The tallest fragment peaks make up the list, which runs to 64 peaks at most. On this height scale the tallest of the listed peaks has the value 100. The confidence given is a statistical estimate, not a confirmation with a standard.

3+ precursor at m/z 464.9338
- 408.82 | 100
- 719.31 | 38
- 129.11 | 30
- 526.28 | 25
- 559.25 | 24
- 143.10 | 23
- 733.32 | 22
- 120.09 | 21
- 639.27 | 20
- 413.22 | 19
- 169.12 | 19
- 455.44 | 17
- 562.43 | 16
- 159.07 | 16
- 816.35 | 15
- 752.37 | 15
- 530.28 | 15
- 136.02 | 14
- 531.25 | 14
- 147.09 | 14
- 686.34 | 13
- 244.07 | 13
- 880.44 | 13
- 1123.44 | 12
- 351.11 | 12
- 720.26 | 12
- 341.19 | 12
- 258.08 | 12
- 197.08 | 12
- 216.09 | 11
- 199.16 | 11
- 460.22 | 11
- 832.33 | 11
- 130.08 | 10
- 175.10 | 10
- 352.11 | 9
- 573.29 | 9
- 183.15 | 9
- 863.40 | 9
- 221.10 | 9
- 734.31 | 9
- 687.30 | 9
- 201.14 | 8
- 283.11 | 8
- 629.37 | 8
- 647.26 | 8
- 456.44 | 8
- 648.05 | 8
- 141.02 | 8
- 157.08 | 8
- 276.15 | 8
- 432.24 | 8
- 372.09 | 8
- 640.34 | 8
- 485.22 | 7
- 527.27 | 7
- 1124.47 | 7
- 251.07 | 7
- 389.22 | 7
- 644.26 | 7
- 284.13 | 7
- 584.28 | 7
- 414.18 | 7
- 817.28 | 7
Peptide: VGIGE(cam)QLILHEK
Confidence in the match: 70%
Competing matches: something unlisted, 30%
Precursor neutral mass: 1391.780 Da
Peaks accounted for: y1 147.09, y2 276.15, y3 413.22, y4 526.28, y5 639.27, y6 752.37, y7 880.44, y9 1123.44, y9(2+) 562.43, y11(2+) 647.26, b2 157.08, b10(2+) 559.25, y2-18 258.08, y7-17 863.40, a5 485.22, a2 or y1-18 129.11, y3 iso1 414.18, y4 iso1 527.27, y5 iso1 640.34, y9 iso1 1124.47

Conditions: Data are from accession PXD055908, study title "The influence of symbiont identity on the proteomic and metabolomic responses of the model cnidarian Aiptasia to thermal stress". Sample species: Exaiptasia diaphana. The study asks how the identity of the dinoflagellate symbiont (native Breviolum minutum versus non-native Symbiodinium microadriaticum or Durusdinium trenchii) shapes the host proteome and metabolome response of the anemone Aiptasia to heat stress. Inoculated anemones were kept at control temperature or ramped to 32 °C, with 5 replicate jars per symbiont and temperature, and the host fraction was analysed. Recorded for this sample: material: host tissue fraction (symbionts removed). Proteolysis: trypsin. Measured on Orbitrap Fusion Lumos (HCD). The fragment scans are low resolution (about ±0.5 m/z).